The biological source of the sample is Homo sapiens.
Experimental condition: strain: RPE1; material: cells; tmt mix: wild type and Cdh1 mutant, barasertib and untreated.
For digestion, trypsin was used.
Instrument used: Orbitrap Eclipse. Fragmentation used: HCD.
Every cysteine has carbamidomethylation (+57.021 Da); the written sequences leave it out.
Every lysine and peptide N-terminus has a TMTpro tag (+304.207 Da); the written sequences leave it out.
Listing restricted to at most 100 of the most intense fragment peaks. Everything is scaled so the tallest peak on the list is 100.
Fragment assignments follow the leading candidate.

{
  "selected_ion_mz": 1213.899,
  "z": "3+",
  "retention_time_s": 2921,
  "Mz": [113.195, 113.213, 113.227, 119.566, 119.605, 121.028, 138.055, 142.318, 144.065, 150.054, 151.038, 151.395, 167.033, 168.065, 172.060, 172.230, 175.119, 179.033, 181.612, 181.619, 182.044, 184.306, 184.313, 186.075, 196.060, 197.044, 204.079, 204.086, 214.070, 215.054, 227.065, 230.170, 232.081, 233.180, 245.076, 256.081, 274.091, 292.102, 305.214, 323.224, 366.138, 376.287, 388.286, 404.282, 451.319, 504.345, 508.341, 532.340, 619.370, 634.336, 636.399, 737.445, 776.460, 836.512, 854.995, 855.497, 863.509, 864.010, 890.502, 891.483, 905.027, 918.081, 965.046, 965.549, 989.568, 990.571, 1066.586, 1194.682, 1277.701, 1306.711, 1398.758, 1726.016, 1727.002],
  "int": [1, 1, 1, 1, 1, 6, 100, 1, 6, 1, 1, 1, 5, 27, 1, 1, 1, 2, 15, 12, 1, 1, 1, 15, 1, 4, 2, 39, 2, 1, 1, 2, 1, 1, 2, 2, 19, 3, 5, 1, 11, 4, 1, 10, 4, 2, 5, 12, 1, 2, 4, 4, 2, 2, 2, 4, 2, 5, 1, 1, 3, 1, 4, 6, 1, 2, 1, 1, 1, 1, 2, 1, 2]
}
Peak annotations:
- 451.32: y(1) +K
- 508.34: y(2) +G
- 636.40: y(3) +Q
- 737.45: y(4) +T
- 836.51: y(5) +V
- 1194.68: y(8) +PFN
- 404.28: b(1) +V
- 532.34: b(2) +Q
- 776.46: b(4) +PF
- 890.50: b(5) +N
- 989.57: b(6) +V
- 619.37: y(3)-NH3
- 376.29: a(1)
- 504.35: a(2)
- 138.06: HexNAc fragment oxonium
- 144.07: HexNAc fragment oxonium
- 168.07: HexNAc-2H2O oxonium
- 186.08: HexNAc-H2O oxonium
- 204.09: HexNAc oxonium
- 274.09: NeuAc-H2O oxonium
- 292.10: NeuAc oxonium
- 366.14: HexHexNAc oxonium
- 863.51: Y0++
- 965.05: Y1++
- 1066.59: Y2++
- 1726.02: Y0
- 305.21: cleaved tag
- 965.55: Y1++ isotope
Putative IDs:
  VQPFN(HexNAc4Hex5NeuAc1)VTQGK (confidence 0.90)
Modifications: an N-glycan of composition HexNAc4Hex5NeuAc1 on N5
Bonds covered: 8 of 9
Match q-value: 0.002
Protein match: Lysosome-associated membrane glycoprotein 2 (LAMP2, P13473)
Residues: 352-361
Taxon: Homo sapiens
Neutral mass: 3638.675 Da